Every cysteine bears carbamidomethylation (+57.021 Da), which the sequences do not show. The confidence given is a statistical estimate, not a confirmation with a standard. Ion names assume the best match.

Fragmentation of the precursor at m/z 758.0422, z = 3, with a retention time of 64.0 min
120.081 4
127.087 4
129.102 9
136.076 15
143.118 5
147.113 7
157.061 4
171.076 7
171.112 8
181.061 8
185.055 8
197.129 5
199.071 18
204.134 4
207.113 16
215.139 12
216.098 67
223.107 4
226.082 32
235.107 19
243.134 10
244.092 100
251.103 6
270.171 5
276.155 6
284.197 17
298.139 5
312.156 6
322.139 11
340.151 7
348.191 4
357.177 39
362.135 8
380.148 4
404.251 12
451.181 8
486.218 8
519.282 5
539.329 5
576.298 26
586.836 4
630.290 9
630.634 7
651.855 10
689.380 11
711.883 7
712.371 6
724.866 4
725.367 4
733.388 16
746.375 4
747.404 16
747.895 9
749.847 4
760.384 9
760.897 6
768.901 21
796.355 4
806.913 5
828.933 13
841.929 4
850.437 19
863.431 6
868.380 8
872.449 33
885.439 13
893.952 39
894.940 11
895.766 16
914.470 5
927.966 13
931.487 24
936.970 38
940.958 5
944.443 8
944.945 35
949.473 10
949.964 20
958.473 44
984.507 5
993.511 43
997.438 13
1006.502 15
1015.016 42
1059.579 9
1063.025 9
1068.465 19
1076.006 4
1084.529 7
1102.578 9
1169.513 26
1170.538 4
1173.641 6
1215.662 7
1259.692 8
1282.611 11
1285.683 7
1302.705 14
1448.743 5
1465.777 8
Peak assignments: {"y1+": 147.113, "y2+": 276.155, "y3+": 404.251, "y4+": 519.282, "y5+": 576.298, "y6+": 689.380, "y8+": 931.487, "y9+": 1102.578, "y10+": 1215.662, "y11+": 1302.705, "y11++": 651.855, "y12+": 1465.777, "y12++": 733.388, "y13++": 768.901, "y14++": 850.437, "y15++": 893.952, "y16++": 958.473, "y17++": 1015.016, "b2+": 244.092, "b3+": 357.177, "b4+": 486.218, "b10+": 1170.538, "y1-H2O+": 129.102, "y8-NH3+": 914.470, "y11-NH3+": 1285.683, "y12-NH3+": 1448.743, "y12-NH3++": 724.866, "y13-NH3++": 760.384, "y14-NH3++": 841.929, "y15-NH3++": 885.439, "y16-H2O++": 949.473, "y16-NH3++": 949.964, "y17-NH3++": 1006.502, "b2-H2O+": 226.082, "b3-NH3+": 340.151, "a2+": 216.098, "internal-IG-CO": 143.118, "internal-IG": 171.112, "internal-YA-CO": 207.113, "internal-EL-CO": 215.139, "internal-SY-CO": 223.107, "internal-YA": 235.107, "internal-EL": 243.134, "internal-SY": 251.103, "internal-SYA": 322.139, "internal-ESY-H2O": 362.135, "internal-ESY": 380.148, "internal-ESYA": 451.181, "imm(Y)": 136.076, "y12-NH3++ isotope": 725.367}
Possible sequences:
* NELESYAYSLK[+43.0058]NQIGDKEK - 0.85
Modifications: carbamylation on K11 | Formula: C98H154N26O36 | Monoisotopic mass: 2271.1019 Da | Share of listed intensity explained: 60% | Bond coverage: 16 of 18 | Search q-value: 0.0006 | Observed mass: 2271.105 Da | Order taken from the database: N1-E2, N12-Q13

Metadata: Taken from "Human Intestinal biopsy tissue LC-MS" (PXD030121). Sample: Homo sapiens. Sample details: material: colon biopsy tissue; clinical group: severe ulcerative colitis; treatment: none (no infliximab history). Protein digestion was performed with trypsin. Mass spectrometer: Orbitrap Exploris 480. Fragmentation method: HCD.